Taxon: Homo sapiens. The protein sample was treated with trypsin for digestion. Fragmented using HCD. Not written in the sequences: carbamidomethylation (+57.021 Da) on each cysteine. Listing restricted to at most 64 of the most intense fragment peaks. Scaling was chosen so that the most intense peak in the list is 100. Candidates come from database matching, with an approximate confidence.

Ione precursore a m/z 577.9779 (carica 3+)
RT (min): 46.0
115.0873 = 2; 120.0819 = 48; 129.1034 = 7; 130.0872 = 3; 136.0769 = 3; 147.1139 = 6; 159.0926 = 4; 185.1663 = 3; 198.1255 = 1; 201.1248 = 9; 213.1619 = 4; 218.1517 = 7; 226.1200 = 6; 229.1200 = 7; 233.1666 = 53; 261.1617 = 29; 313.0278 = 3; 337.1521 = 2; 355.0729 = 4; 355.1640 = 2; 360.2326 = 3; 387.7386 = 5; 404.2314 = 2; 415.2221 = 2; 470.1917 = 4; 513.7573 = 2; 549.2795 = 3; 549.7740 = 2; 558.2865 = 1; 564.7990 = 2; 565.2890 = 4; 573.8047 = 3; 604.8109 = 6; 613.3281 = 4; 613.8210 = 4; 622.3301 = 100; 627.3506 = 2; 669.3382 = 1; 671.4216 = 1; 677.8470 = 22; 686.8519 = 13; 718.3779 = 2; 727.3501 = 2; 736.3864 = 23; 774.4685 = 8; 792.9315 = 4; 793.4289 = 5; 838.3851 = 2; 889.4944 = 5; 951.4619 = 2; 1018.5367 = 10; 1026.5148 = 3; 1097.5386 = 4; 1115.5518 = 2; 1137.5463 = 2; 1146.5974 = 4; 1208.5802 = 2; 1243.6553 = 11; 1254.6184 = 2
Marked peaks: [(147.1139, "y1 +K"), (218.1517, "y2 +A"), (404.2314, "y3 +W"), (774.4685, "y6 +TRL"), (387.7386, "y6(2+)"), (889.4944, "y7 +D"), (1018.5367, "y8 +E"), (1146.5974, "y9 +Q"), (573.8047, "y9(2+)"), (1243.6553, "y10 +P"), (622.3301, "y10(2+)"), (686.8519, "y11(2+) +E"), (736.3864, "y12(2+) +V"), (792.9315, "y13(2+) +L"), (261.1617, "b2 +FL"), (360.2326, "b3 +V"), (129.1034, "y1-H2O"), (130.0872, "y1-NH3"), (201.1248, "y2-NH3"), (564.7990, "y9-H2O(2+)"), (565.2890, "y9-NH3(2+)"), (613.3281, "y10-H2O(2+)"), (613.8210, "y10-NH3(2+)"), (677.8470, "y11-H2O(2+)"), (233.1666, "a2"), (185.1663, "LV-CO internal"), (198.1255, "PQ-CO internal"), (213.1619, "LV internal"), (226.1200, "PQ internal"), (229.1200, "VE internal"), (337.1521, "EPQ-H2O internal"), (355.1640, "EPQ internal"), (470.1917, "PQED internal"), (120.0819, "Imm-F"), (159.0926, "Imm-W"), (793.4289, "y13(2+) isotope")]
Candidates, best first: {"FLVEPQEDTRLWAK": 0.99}
Modified residues: none
Formula: C80H122N20O23
Monoisotopic mass: 1730.8992 Da
Mass error: +7.3 ppm
Bonds covered: 11 of 13
Protein: Ubiquitin carboxyl-terminal hydrolase 11 (USP11, P51784)
Species: Homo sapiens